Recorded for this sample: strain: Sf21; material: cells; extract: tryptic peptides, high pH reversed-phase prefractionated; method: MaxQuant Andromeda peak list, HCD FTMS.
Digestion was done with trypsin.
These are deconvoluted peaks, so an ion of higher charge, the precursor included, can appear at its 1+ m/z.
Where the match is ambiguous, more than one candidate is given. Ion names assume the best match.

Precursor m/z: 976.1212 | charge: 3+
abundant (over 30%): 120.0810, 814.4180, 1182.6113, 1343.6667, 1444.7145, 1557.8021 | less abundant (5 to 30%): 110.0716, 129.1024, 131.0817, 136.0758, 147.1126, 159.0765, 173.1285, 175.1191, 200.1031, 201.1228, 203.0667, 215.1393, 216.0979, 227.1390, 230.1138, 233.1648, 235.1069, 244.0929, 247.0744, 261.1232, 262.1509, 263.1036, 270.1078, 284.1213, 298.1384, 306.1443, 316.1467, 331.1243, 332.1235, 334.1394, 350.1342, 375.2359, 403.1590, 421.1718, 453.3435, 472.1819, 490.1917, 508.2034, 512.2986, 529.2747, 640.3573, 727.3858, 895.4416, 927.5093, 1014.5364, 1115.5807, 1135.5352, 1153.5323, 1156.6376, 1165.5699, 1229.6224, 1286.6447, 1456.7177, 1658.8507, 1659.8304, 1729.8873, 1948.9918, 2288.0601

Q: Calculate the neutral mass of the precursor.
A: Mass (neutral) 2925.342 Da, computed as (m/z − 1.00728) × 3.

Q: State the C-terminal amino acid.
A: Arginine (R)

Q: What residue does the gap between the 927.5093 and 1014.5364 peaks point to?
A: The interval measures 87.0271 and matches serine (S), residue mass 87.0320.

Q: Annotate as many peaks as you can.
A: y1+ +R at 175.1191, y2+ +S at 262.1509, y3+ +L at 375.2359, y4+ +H at 512.2986, y5+ +Q at 640.3573, y6+ +S at 727.3858, y7+ +S at 814.4180, y8+ +L at 927.5093, y9+ +S at 1014.5364, y10+ +T at 1115.5807, y11+ +N at 1229.6224, y12+ +G at 1286.6447, y13+ +G at 1343.6667, y14+ +T at 1444.7145, y15+ +L at 1557.8021, y16+ +T at 1658.8507, y17+ +A at 1729.8873, y23++ at 1153.5323, b2+ +SA at 159.0765, b3+ +F at 306.1443, b4+ +D at 421.1718, b5+ +S at 508.2034, y23-H2O+ at 2288.0601, b4-H2O+ at 403.1590, b5-H2O+ at 490.1917, a2+ at 131.0817, internal SL-CO at 173.1285, internal SL at 201.1228, internal DS at 203.0667, internal TL at 215.1393, internal NT at 216.0979, internal FD-CO at 235.1069, internal GAD at 244.0929, internal DM at 247.0744, internal FD at 263.1036, internal SGAD at 331.1243, internal FDS-H2O at 332.1235, internal AFD at 334.1394, internal FDS at 350.1342, imm. H at 110.0716, imm. F at 120.0810

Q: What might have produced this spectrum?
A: SAFDSLSGADMDATLTGGNTSLSSQHLSR (99%)

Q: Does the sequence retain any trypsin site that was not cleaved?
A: None were missed.

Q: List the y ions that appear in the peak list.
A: y1, y2, y3, y4, y5, y6, y7, y8, y9, y10, y11, y12, y13, y14, y15, y16, y17 and y23.

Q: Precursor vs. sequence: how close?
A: The deviation from the calculated m/z of 976.1210 is +0.2 ppm.